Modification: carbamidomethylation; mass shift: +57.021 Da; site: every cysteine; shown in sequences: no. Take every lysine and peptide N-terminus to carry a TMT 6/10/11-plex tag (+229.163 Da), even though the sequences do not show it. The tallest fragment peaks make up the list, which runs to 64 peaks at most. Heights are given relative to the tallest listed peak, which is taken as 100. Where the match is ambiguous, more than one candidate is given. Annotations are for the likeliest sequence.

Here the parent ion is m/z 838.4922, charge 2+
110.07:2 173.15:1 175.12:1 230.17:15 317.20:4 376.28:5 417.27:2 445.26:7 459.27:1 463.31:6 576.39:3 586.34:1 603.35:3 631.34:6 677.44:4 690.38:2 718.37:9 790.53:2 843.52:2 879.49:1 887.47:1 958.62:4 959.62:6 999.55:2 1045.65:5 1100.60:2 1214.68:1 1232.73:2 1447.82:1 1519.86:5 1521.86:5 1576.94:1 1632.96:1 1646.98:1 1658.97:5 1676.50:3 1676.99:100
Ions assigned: 230.17 cleaved tag | 317.20 b1+ | 376.28 y1+ | 417.27 a2+ | 445.26 b2+ | 463.31 y2+ | 576.39 y3+ | 603.35 a3+ | 631.34 b3+ | 677.44 y4+ | 690.38 a4+ | 718.37 b4+ | 790.53 y5+ | 958.62 y7+ | 999.55 b7+ | 1045.65 y8+ | 1100.60 b8+
What it could be:
1) SQWSPALTISK - firm, 99%
Formula: C71[13C]8H128N16[15N]2O21
Theoretical neutral mass: 1674.9711 Da
Measured neutral mass: 1674.970 Da
Order not shown by the fragments: P5-A6

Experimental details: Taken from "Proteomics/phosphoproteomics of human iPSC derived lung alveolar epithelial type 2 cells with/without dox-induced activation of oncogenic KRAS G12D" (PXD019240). Sample source (organism): Homo sapiens. Sample conditions: strain: iPSC line with NKX2-1 GFP and SFTPC tdTomato reporters; material: iPSC-derived alveolar epithelial type 2 cells; genotype: doxycycline-inducible KRAS G12D in AAVS1; extract: whole proteome; tmt mix: doxycycline vs vehicle. Proteins were proteolysed with trypsin. Measurements were performed with Q Exactive HF-X as the instrument. Charge deconvolution was applied to those fragments whose charge was readable.